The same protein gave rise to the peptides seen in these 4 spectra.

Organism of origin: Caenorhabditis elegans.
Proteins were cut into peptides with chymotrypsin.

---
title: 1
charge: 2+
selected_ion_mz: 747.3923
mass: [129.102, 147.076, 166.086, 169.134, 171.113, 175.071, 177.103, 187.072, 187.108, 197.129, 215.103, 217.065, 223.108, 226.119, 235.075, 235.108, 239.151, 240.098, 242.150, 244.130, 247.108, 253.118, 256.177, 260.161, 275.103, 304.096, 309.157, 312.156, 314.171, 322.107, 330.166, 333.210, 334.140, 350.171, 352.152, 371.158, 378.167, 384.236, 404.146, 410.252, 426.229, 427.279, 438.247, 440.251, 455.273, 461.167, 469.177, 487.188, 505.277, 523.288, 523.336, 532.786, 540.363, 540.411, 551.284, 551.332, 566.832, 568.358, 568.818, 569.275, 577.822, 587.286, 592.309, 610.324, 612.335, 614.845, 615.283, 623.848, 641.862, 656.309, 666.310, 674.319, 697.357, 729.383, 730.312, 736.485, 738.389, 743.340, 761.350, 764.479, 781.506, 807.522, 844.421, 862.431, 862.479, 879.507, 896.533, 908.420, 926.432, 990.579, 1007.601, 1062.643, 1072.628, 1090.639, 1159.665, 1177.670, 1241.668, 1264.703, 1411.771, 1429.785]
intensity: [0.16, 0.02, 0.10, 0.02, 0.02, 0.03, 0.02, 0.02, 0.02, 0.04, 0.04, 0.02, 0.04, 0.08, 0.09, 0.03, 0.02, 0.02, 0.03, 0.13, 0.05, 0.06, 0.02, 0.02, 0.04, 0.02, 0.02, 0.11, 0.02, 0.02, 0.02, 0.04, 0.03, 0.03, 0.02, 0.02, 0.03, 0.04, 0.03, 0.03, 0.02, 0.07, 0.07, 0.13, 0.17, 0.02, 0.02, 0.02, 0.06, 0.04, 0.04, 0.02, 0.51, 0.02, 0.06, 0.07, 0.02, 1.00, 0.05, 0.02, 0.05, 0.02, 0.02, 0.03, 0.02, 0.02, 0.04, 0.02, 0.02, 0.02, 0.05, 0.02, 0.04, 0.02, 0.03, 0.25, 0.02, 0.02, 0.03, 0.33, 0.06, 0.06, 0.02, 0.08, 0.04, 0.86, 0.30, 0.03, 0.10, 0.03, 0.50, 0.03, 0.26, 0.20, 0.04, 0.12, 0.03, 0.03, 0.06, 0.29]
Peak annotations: internal SS-CO 147.076 | y1 166.086 | internal PV-CO 169.134 | internal SS 175.071 | internal VD-CO 187.108 | internal PV 197.129 | internal VD 215.103 | internal M[Oxidation]S-H2O 217.065 | internal M[Oxidation]S 235.075 | y2-H2O 235.108 | b2-NH3 239.151 | internal DK 244.130 | y2 253.118 | b2 256.177 | internal M[Oxidation]SS-H2O 304.096 | internal PVD 312.156 | internal M[Oxidation]SS 322.107 | b6²⁺ 333.210 | b3 384.236 | a4 427.279 | b4-NH3 438.247 | internal PVDK 440.251 | b4 455.273 | y4-H2O 469.177 | y4 487.188 | a5 540.363 | y5-CH4SO 551.284 | b5-NH3 551.332 | b5 568.358 | b10-H2O²⁺ 568.818 | b10²⁺ 577.822 | internal PVDKM[Oxidation] 587.286 | b11-H2O²⁺ 612.335 | y5 615.283 | y6-CH4SO 666.310 | internal PVDKM[Oxidation]S 674.319 | y6 730.312 | a7 736.485 | precursor-H2O²⁺ 738.389 | b7 764.479 | y8-CH4SO 862.431 | b8-NH3 862.479 | b8 879.507 | y8-H2O 908.420 | y8 926.432 | b9-NH3 990.579 | b9 1007.601 | b10-CH4SO 1090.639 | b11-CH4SO 1177.670 | b11 1241.668 | b12-CH4SO 1264.703
Proposed sequence: RVQAIPVDKM[Oxidation]SSF (99%)

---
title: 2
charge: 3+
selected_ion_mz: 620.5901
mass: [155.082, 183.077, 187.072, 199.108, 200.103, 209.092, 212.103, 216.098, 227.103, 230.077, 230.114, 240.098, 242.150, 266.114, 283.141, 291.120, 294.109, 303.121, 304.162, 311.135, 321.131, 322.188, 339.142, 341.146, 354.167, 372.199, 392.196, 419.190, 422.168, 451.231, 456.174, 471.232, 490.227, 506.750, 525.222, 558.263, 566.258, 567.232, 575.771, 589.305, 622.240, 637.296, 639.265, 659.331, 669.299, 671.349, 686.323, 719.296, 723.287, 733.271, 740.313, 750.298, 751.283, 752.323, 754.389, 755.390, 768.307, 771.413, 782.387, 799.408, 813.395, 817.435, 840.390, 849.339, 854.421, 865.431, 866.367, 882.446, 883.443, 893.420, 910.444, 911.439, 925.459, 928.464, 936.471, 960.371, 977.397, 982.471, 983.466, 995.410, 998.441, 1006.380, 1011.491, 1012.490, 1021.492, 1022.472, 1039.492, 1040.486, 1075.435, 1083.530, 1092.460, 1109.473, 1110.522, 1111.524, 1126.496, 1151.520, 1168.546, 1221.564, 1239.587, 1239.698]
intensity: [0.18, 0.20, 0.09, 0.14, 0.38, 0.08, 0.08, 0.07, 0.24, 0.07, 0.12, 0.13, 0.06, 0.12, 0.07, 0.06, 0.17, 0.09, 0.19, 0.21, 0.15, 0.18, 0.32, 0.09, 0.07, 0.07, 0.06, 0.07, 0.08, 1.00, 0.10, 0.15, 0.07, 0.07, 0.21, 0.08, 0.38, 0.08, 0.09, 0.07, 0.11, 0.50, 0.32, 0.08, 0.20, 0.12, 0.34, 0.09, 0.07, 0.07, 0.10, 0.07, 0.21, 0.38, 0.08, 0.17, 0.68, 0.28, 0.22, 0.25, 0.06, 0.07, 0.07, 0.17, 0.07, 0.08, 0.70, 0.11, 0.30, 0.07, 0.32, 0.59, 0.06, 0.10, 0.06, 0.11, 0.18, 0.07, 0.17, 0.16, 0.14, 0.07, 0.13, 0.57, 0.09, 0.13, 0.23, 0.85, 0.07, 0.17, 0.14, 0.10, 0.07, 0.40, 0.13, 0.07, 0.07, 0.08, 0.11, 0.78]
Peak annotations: b3-H2O 321.131 | y2 322.188 | b3 339.142 | internal NEP 341.146 | y3 451.231 | internal PEND 456.174 | b4 525.222 | y4 566.258 | internal HWNE 567.232 | b5-NH3 622.240 | y5 637.296 | b5 639.265 | a6 740.313 | b6-H2O 750.298 | b6-NH3 751.283 | y6 752.323 | b6 768.307 | y7-NH3 849.339 | y7 866.367 | y8-H2O 977.397 | y8 995.410 | y9-NH3 1075.435 | y9 1092.460
Proposed sequence: NSHWNEPENDADERF (99%)

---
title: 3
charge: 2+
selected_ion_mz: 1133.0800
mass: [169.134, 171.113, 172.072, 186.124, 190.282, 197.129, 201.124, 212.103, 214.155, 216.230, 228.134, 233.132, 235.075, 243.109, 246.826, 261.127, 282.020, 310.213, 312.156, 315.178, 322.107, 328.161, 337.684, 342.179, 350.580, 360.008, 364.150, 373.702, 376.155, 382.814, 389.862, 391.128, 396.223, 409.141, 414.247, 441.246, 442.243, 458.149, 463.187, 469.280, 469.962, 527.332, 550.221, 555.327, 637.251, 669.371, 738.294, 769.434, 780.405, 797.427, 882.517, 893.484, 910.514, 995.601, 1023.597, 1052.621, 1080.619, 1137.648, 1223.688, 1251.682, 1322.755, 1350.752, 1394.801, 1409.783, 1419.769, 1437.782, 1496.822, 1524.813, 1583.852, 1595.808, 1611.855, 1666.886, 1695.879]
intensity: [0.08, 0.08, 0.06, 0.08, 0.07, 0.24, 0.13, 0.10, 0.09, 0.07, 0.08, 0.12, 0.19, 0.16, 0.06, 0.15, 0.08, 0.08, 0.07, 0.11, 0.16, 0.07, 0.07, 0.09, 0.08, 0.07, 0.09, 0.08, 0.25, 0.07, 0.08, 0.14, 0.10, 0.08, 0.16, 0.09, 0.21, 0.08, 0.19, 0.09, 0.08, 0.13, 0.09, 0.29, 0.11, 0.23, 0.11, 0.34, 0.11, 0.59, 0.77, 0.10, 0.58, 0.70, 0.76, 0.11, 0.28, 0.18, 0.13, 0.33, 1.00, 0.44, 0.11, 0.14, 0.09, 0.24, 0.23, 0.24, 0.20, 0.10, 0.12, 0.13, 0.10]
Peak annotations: internal LGG 228.134 | a3 315.178 | internal SSM[Oxidation] 322.107 | internal GGNV 328.161 | internal LGGN 342.179 | internal M[Oxidation]ID 376.155 | internal SSSM[Oxidation] 409.141 | a4 414.247 | b4 442.243 | internal SM[Oxidation]ID 463.187 | internal INQI 469.280 | a5 527.332 | b5 555.327 | b6 669.371 | a7 769.434 | b7-NH3 780.405 | b7 797.427 | a8 882.517 | b8-NH3 893.484 | b8 910.514 | a9 995.601 | b9 1023.597 | a10 1052.621 | b10 1080.619 | b11 1137.648 | a12 1223.688 | b12 1251.682 | a13 1322.755 | b13 1350.752 | a14 1409.783 | b14-H2O 1419.769 | b14 1437.782 | a15 1496.822 | b15 1524.813 | a16 1583.852 | b16 1611.855
Proposed sequence: GREVINQILGGNVSSSM[Oxidation]IDLF (99%)

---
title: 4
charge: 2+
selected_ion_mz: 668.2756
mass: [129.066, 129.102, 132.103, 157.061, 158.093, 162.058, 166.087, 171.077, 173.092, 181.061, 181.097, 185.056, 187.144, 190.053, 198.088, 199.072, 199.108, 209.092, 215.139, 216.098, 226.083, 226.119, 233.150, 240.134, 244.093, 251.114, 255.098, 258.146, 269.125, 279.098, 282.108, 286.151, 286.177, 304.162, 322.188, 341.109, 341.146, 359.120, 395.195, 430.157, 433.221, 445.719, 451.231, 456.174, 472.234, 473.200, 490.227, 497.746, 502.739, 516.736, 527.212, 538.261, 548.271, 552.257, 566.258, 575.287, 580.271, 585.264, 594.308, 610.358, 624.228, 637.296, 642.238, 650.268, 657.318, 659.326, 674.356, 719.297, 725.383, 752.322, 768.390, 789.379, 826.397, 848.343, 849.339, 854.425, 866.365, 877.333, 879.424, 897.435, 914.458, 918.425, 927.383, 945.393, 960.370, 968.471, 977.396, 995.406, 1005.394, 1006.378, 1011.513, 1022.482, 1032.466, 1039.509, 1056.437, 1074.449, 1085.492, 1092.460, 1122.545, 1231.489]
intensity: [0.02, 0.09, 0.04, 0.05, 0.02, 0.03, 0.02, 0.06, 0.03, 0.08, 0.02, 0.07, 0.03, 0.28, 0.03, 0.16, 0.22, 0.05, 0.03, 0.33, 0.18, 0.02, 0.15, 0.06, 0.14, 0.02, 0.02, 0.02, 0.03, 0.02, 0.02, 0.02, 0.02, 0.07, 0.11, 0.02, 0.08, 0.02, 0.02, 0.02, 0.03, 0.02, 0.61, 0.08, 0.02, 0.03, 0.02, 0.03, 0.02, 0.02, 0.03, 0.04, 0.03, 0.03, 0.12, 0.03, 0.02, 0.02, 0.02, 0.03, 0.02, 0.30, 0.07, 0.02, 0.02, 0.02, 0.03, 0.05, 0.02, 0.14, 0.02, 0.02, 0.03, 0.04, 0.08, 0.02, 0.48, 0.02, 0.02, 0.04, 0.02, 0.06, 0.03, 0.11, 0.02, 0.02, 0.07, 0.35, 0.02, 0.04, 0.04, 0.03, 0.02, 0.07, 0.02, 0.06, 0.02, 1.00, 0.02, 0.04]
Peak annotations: y1 166.087 | a2 216.098 | b2-H2O 226.083 | b2 244.093 | internal ER 286.151 | y2 322.188 | internal END-H2O 341.109 | b3 341.146 | internal END 359.120 | internal ENDA 430.157 | y3-H2O 433.221 | y3 451.231 | internal PEND 456.174 | internal PENDA 527.212 | y4 566.258 | y5 637.296 | internal PENDAD 642.238 | y6 752.322 | y7-NH3 849.339 | y7 866.365 | y8-H2O 977.396 | y8 995.406 | y9-H2O 1074.449 | y9 1092.460
Proposed sequence: NEPENDADERF (99%)

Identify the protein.
MYG1 protein C27H6.8 (C27H6.8, O17606).

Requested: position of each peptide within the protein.
GREVINQILGGNVSSSMIDLF (97-117), NSHWNEPENDADERF (159-173), NEPENDADERF (163-173), RVQAIPVDKMSSF (260-272).

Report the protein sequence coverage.
Covered residues: 49/340 (14%).